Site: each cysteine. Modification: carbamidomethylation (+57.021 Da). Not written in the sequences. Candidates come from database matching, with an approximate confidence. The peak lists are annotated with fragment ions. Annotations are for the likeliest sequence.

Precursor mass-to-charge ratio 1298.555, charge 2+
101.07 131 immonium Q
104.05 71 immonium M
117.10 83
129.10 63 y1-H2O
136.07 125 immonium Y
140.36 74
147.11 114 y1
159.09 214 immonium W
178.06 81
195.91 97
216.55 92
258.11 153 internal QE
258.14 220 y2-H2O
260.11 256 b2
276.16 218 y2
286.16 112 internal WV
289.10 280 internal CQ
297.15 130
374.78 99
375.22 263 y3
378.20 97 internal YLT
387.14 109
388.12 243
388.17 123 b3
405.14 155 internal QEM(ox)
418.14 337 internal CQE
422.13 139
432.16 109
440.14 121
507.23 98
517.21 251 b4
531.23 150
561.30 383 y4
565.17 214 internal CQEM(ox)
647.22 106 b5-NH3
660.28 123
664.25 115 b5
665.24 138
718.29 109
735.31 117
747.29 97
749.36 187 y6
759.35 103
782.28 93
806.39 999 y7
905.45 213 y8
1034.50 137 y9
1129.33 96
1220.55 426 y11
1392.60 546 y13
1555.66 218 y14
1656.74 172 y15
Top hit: VCQEM(ox)YLTYGDGEEVGGMWVEK
Probability: 0.99
Modified residues: oxidation on M5
Formula: C112H166N26O39S3
Theoretical neutral mass: 2595.0968 Da
Intensity explained: 73%
Bond coverage: 16 of 21
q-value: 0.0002
Order not shown by the fragments: V1-C2, Y6-L7, G10-D11, G12-E13, G17-M18

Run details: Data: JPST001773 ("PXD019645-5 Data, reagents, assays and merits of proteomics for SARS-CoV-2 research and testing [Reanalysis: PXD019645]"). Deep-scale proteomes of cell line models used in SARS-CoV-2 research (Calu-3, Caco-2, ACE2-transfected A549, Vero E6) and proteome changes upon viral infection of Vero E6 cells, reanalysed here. Digestion of the proteins employed trypsin. Instrument used: Orbitrap Fusion Lumos.